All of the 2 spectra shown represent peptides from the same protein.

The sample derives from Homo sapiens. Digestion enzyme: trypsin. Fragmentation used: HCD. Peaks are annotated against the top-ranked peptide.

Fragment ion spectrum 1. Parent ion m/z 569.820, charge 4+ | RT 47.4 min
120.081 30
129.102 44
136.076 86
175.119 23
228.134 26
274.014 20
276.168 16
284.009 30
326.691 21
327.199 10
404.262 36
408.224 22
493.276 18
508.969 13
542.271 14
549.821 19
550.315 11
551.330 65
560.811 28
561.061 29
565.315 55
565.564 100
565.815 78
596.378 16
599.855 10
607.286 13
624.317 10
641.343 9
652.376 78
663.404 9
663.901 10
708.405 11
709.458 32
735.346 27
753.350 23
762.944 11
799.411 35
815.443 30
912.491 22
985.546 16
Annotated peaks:
565.56  precursor-NH3++++
136.08  immonium Y
652.38  y5
565.82  precursor-NH3++++ 13C
551.33  y4
565.32  precursor-H2O++++
404.26  y3
815.44  y6
120.08  immonium F
735.35  b6-H2O
753.35  b6
175.12  y1
408.22  y6++
326.69  y5++
549.82  y9++
493.28  y8++
985.55  y8
596.38  PTKVLG internal
276.17  y4++
607.29  b5-H2O
663.90  y11++ 13C
663.40  y11++
Leading candidate: EGYKFQPTKVLGIYTFTKR (strong, 90%)

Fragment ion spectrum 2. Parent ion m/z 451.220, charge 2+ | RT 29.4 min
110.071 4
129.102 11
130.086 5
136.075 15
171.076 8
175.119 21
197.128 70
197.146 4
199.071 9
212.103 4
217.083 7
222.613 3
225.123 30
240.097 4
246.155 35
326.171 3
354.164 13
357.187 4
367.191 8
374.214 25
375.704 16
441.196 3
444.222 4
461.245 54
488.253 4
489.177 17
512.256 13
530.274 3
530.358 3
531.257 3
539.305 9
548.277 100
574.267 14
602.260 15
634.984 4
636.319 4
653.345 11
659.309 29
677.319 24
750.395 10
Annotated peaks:
548.28  y5
197.13  a2
461.25  y4
246.16  y2
225.12  b2
659.31  y6-H2O
374.21  y3
677.32  y6
175.12  y1
354.16  b3
199.07  ES-H2O internal
217.08  ES internal
357.19  y3-NH3
444.22  y4-NH3
326.17  a3
441.20  b4
222.61  y4-NH3++
Leading candidate: [Gln->pyro-Glu]-QLESSQAR (strong, 90%)

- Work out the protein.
  E3 ubiquitin-protein ligase UBR4 (UBR4, Q5T4S7).